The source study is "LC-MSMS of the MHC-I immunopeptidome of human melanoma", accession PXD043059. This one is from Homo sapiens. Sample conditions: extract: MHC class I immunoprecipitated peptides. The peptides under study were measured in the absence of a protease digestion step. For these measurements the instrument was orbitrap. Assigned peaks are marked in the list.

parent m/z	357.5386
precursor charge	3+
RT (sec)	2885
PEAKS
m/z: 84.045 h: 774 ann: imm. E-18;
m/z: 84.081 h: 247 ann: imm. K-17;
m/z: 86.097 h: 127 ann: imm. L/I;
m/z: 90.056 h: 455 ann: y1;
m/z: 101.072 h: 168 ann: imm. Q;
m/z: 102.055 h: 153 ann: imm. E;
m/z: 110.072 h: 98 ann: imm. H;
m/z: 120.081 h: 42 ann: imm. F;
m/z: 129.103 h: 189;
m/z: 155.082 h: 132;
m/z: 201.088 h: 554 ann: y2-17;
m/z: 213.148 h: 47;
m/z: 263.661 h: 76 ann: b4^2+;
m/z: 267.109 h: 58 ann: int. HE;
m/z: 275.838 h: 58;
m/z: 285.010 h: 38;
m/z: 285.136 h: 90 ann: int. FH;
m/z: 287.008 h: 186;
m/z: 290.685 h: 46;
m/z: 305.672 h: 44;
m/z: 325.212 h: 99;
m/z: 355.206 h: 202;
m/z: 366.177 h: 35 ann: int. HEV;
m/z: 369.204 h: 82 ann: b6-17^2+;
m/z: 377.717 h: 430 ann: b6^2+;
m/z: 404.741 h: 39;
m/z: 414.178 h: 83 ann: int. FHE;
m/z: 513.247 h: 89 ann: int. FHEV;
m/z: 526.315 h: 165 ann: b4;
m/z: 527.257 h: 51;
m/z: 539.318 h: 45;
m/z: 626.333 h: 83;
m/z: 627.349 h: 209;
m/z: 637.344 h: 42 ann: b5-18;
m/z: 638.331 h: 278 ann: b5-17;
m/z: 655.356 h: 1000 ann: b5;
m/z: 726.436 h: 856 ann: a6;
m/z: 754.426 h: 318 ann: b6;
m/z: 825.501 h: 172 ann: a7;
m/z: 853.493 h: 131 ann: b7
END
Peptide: KLFHEVVQA
Reliability: 99%
Modifications: none
Mass error: +1.8 ppm
Backbone bonds with an ion: 5 of 8
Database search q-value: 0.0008
Source protein: Nucleolar complex protein 2 homolog (NOC2L, Q9Y3T9)
Organism: Homo sapiens
Precursor neutral mass: 1069.594 Da
Order taken from the database: K1-H4